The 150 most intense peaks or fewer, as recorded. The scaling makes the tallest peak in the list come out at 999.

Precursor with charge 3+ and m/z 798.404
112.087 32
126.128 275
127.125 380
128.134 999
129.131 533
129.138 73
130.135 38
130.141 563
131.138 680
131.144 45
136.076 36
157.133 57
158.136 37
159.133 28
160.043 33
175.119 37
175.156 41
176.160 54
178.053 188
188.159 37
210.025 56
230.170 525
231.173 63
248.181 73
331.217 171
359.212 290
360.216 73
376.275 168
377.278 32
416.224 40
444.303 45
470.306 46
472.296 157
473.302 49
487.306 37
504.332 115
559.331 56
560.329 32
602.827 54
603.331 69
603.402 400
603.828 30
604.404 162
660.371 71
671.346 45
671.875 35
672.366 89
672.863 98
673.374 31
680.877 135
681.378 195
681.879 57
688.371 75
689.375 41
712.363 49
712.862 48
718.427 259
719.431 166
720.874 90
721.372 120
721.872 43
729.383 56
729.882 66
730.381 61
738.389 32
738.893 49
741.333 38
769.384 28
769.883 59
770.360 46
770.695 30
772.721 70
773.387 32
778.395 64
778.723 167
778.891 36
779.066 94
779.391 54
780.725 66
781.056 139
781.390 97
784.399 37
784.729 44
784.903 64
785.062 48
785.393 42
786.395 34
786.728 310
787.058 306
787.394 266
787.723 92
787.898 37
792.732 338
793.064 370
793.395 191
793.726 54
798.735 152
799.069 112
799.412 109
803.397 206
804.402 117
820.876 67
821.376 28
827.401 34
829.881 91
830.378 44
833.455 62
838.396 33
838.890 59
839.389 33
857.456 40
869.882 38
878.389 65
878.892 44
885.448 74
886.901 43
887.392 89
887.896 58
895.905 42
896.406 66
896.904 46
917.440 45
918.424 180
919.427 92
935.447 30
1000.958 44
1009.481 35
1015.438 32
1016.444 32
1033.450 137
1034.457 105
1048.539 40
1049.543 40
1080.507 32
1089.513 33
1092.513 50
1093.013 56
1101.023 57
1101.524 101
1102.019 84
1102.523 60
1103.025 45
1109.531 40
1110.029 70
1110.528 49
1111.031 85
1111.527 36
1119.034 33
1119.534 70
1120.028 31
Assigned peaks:
m/z 376.275: y1
m/z 504.332: y2
m/z 603.402: y3
m/z 718.427: y4
m/z 833.455: y5
m/z 1048.539: y7
m/z 602.827: y8++
m/z 680.877: y9++
m/z 738.389: y10++
m/z 359.212: b1
m/z 472.296: b2
m/z 559.331: b3
m/z 688.371: b4
m/z 803.397: b5
m/z 918.424: b6
m/z 1033.450: b7
m/z 838.396: b12++
m/z 895.905: b13++
m/z 487.306: y2-NH3
m/z 671.875: y9-H2O++
m/z 672.366: y9-NH3++
m/z 729.383: y10-H2O++
m/z 729.882: y10-NH3++
m/z 1015.438: b7-H2O
m/z 829.881: b12-NH3++
m/z 886.901: b13-H2O++
m/z 887.392: b13-NH3++
m/z 1000.958: b15-NH3++
m/z 331.217: a1
m/z 444.303: a2
m/z 660.371: a4
m/z 792.732: prec-NH3+++
m/z 112.087: imm R-NH3
m/z 230.170: intact tag
m/z 126.128: reporter
m/z 127.125: reporter
m/z 128.134: reporter
m/z 129.131: reporter
m/z 129.138: reporter
m/z 130.135: reporter
m/z 130.141: reporter
m/z 131.138: reporter
m/z 131.144: reporter
m/z 231.173: intact tag iso1
m/z 360.216: b1 iso1
m/z 377.278: y1 iso1
m/z 473.302: b2 iso1
m/z 560.329: b3 iso1
m/z 603.331: y8++ iso1
m/z 603.828: y8++ iso2
m/z 604.404: y3 iso1
m/z 672.863: y9-NH3++ iso1
m/z 681.378: y9++ iso1
m/z 681.879: y9++ iso2
m/z 689.375: b4 iso1
m/z 719.431: y4 iso1
m/z 730.381: y10-NH3++ iso1
m/z 738.893: y10++ iso1
m/z 793.064: prec-NH3+++ iso1
m/z 793.395: prec-NH3+++ iso2
m/z 793.726: prec-NH3+++ iso3
m/z 804.402: b5 iso1
m/z 830.378: b12-NH3++ iso1
m/z 838.890: b12++ iso1
m/z 839.389: b12++ iso2
m/z 887.896: b13-NH3++ iso1
m/z 896.406: b13++ iso1
m/z 896.904: b13++ iso2
m/z 919.427: b6 iso1
m/z 1016.444: b7-H2O iso1
m/z 1034.457: b7 iso1
m/z 1049.543: y7 iso1
Ranking:
* (tmt)-EISEDDDRRSQDDVQK(tmt) [confident, 99%]
Modifications: a TMT 6/10/11-plex tag on the N-terminus and a TMT 6/10/11-plex tag on K16
Calculated mass: 2392.1872 Da
Backbone bonds with an ion: 14 of 15
Order not fixed by the main ion series: S10-Q11

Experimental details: Digestion enzyme: trypsin.